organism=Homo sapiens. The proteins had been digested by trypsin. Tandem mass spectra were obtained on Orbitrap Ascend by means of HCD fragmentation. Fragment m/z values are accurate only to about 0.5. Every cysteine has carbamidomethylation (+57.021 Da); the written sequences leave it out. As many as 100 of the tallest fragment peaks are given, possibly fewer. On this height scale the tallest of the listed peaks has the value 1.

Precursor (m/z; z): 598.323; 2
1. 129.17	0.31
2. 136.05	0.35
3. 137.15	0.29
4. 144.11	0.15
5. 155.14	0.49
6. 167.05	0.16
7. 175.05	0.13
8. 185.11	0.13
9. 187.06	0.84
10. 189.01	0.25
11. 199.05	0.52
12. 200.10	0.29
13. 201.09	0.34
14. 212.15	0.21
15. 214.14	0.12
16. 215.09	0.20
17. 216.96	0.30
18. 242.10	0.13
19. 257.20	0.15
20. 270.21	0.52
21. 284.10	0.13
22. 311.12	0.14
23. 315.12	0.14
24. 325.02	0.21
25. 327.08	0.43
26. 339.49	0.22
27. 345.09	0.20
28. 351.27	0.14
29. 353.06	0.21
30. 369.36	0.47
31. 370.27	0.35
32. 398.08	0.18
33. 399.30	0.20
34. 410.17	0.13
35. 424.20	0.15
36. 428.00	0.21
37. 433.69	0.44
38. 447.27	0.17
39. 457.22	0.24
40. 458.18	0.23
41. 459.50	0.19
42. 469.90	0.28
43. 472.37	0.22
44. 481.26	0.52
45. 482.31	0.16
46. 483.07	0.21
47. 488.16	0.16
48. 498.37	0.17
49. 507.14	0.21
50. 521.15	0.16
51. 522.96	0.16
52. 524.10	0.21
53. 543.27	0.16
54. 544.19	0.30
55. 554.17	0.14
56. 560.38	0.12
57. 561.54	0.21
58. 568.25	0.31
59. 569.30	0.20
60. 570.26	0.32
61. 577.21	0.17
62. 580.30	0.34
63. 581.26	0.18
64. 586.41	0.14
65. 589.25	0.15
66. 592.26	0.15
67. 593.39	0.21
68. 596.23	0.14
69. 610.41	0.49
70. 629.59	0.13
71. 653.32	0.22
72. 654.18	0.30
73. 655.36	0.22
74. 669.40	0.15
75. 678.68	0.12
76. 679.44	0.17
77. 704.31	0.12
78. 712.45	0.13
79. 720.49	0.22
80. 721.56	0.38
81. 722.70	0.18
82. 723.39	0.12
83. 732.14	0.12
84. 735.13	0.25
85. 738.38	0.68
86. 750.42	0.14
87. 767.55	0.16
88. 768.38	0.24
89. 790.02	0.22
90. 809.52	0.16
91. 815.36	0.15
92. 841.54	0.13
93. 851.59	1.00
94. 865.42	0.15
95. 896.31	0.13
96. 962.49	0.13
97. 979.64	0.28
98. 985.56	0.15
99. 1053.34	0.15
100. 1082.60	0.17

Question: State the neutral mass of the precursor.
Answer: By the relation M = (m/z − 1.00728) × 2, M is 1194.631 Da.

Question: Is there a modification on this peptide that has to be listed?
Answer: Modified: yes (a heavy SILAC label on K10).

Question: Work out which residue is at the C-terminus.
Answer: Residue: lysine (K).

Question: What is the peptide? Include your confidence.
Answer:
1. DTQLQQIVDK[Label:13C(6)15N(2)]	0.99

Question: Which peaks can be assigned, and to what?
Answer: {"155.14": "y1+", "199.05": "b2-H2O+", "270.21": "y2+", "327.08": "b3-H2O+", "345.09": "b3+", "351.27": "y3-H2O+", "369.36": "y3+", "482.31": "y4+", "586.41": "b5+", "593.39": "y5-NH3+", "610.41": "y5+", "720.49": "y6-H2O+", "738.38": "y6+", "851.59": "y7+", "979.64": "y8+"}